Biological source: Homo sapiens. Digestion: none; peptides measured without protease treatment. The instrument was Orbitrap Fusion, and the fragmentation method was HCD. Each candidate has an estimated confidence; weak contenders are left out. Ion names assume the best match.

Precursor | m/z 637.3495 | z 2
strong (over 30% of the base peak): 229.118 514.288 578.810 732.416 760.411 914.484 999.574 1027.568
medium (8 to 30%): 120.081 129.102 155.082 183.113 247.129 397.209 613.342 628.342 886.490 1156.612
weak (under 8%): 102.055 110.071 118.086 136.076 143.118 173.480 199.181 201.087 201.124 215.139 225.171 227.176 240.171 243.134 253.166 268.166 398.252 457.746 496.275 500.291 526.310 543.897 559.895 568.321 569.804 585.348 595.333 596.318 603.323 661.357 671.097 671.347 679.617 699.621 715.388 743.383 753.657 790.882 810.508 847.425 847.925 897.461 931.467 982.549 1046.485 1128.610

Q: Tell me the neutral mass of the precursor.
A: Multiplying (m/z − 1.00728) by 2 gives a neutral mass of 1272.684 Da.

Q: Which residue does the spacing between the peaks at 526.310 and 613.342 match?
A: A gap of 87.032 fits serine (S), residue mass 87.032.

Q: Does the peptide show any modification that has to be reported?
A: No, none to report.

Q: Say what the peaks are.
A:
102.055 → E immonium
118.086 → y(1)
120.081 → F immonium
155.082 → internal-PG
215.139 → internal-IE-CO
229.118 → y(2)-H2O
243.134 → internal-IE
247.129 → y(2)
253.166 → b(2)-NH3
268.166 → internal-PGI
397.209 → internal-PGIE
398.252 → b(3)
457.746 → b(8)++
496.275 → y(5)-H2O
514.288 → y(5)
526.310 → b(4)
569.804 → b(10)-H2O++
578.810 → b(10)++
585.348 → a(5)
595.333 → b(5)-H2O
596.318 → b(5)-NH3
613.342 → b(5)
628.342 → precursor-H2O++
661.357 → y(6)
732.416 → a(6)
743.383 → b(6)-NH3
760.411 → b(6)
886.490 → a(8)
897.461 → b(8)-NH3
914.484 → b(8)
999.574 → a(9)
1027.568 → b(9)
1128.610 → a(10)
1156.612 → b(10)

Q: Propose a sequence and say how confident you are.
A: RLQQSFPGIEV (99%)

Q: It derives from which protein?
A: Ribonuclease H2 subunit A (RNASEH2A, O75792), residues 152 to 162.

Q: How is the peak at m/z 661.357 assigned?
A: m/z 661.357, ion y(6), the last 6 residues (FPGIEV), charge 1+.